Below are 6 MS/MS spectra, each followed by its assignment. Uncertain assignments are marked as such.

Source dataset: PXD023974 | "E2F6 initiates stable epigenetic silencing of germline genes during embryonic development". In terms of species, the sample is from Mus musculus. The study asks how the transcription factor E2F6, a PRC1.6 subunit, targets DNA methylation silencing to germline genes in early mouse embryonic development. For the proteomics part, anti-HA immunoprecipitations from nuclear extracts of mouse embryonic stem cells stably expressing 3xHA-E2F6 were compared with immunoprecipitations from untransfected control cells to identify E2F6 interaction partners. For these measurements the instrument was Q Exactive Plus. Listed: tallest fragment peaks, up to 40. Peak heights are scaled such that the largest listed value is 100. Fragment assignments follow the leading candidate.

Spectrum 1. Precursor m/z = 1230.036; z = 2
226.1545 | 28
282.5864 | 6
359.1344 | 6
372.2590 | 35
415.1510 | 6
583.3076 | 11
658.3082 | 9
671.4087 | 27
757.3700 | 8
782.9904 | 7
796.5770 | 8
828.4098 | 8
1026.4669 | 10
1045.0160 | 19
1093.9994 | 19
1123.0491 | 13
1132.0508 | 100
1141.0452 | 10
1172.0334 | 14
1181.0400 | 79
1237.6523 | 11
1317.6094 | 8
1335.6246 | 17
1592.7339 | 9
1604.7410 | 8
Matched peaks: no ion series assigned
Proposed peptide: not identified

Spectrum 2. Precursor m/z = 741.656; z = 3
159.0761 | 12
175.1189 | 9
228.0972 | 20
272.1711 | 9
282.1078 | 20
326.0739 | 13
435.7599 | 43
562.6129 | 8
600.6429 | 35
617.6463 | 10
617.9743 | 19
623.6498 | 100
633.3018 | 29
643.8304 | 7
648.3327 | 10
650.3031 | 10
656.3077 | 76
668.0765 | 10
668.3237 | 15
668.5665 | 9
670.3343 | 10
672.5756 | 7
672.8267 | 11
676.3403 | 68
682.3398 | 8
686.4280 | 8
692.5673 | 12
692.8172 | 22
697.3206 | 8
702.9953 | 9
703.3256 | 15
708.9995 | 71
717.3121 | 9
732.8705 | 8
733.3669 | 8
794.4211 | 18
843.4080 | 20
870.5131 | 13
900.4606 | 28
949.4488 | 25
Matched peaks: no ion series assigned
Proposed peptide: no peptide assigned

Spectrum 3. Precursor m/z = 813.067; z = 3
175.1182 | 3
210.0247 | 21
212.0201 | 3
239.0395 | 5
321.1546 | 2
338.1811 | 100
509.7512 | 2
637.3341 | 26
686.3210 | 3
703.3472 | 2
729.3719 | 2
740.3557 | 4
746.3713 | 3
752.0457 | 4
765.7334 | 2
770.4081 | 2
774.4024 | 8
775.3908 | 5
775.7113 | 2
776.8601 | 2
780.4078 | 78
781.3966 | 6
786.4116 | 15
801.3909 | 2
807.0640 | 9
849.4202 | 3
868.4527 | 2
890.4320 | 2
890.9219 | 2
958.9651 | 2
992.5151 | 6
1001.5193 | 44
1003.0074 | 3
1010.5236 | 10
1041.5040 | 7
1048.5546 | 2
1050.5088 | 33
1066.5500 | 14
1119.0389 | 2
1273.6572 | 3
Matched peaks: no ion series assigned
Proposed peptide: no confident match

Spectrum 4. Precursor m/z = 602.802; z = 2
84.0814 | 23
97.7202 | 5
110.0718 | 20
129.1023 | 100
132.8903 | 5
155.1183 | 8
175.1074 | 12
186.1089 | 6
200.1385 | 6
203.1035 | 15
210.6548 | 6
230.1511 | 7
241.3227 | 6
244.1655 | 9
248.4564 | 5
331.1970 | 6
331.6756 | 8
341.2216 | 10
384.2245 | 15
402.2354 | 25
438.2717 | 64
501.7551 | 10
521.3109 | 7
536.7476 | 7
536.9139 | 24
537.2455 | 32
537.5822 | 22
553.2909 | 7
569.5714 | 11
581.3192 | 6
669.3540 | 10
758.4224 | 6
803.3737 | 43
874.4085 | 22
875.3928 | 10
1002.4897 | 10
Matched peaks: y2 +PK 244.1655; y3 +P 341.2216; y4 +P 438.2717; y7 +PST[Phospho] 803.3737; y8 +A 874.4085; y9 +K 1002.4897; y9^2+ 501.7551; b2 +TT 203.1035; b3 +K 331.1970; b4 +A 402.2354; y1-H2O 129.1023; y5-H3PO4 521.3109; b4-H2O 384.2245; b7-H3PO4 669.3540; a2 175.1074; internal-KA 200.1385; internal-TK 230.1511; imm(K-NH3) 84.0814
Proposed peptide: TTKAPST[Phospho]PPPK
Confidence: highly likely, 85%
Could also be: TTKAPS[Phospho]TPPPK (less likely, 15%)
Positional isomers that this scan does not fully resolve.
PTMs: phosphorylation on T7
Backbone bonds with an ion: 6 of 10
Source protein: Splicing factor, arginine/serine-rich 19 (Scaf1, Q5U4C3)
Order not shown by the fragments: P5-T7, P10-K11

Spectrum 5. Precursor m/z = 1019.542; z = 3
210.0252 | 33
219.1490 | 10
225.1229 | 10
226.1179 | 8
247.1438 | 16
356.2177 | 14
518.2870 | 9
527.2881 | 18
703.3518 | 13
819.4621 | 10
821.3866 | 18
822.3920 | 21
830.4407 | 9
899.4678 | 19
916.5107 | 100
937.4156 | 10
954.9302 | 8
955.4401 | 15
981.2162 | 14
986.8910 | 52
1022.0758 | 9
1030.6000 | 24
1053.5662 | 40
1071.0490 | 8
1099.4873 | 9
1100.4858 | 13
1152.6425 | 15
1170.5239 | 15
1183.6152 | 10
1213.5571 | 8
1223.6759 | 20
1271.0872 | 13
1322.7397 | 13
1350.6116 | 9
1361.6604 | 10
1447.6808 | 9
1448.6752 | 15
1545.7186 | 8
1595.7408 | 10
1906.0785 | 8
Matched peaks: no ion series assigned
Proposed peptide: no confident match

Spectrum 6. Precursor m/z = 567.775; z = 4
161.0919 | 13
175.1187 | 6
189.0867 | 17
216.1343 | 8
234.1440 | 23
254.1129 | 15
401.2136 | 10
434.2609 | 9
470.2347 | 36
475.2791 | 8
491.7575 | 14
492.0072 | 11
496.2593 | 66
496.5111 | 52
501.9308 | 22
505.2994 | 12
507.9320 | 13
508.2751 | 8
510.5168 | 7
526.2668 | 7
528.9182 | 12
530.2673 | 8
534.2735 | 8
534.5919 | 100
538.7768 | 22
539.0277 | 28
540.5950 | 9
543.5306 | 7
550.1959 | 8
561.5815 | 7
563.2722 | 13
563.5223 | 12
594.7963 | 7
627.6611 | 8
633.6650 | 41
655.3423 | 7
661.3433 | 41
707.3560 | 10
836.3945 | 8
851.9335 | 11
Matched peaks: y2 +SK 234.1440; y4 +TV 434.2609; y5 +A 505.2994; y7 +SD 707.3560; y8 +E 836.3945; y10^2+ +SK 526.2668; y11^2+ +H 594.7963; y15^2+ 851.9335; y17^3+ +PV 633.6650; b2 +ST 189.0867; y2-H2O 216.1343; a2 161.0919; p-H2O^4+ 563.2722; p-NH3^4+ 563.5223
Proposed peptide: STT[Phospho]PVKEKEHSKESDATVSK
Confidence: highly likely, 85%
Could also be: S[Phospho]TTPVKEKEHSKESDATVSK (less likely, 5%)
Positional isomers that this scan does not fully resolve.
PTMs: phosphorylation on T3
Backbone bonds with an ion: 10 of 19
Source protein: Splicing regulatory glutamine/lysine-rich protein 1 (Srek1, Q8BZX4)
Order not shown by the fragments: S1-T2, P4-V5, K6-E9, S11-K12, S14-D15, T17-V18, S19-K20